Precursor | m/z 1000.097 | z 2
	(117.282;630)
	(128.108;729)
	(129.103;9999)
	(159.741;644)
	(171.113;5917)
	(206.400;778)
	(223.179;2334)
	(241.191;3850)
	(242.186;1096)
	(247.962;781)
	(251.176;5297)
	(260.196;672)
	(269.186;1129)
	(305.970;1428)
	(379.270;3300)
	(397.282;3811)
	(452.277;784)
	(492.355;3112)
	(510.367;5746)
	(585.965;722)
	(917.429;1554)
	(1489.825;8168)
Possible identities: {"[Acetyl]-LLKIPVDTYNNILTVLK": 0.35, "something else": 0.65}
Neutral mass: 1998.179 Da
Labelled peaks:
129.10,y1-H2O
1489.83,y13
510.37,b4
251.18,b2-H2O
241.19,a2
397.28,b3
379.27,b3-H2O
492.36,b4-H2O
269.19,b2
242.19,y2-H2O
128.11,a1
260.20,y2

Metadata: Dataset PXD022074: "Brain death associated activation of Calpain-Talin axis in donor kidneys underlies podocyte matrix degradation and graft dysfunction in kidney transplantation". The sample was prepared from Homo sapiens. Sample details: run type: fraction series; material: kidney cortex biopsy, pooled; fraction: gel slice 09. The peptides result from digestion with trypsin. The instrument was Q Exactive HF.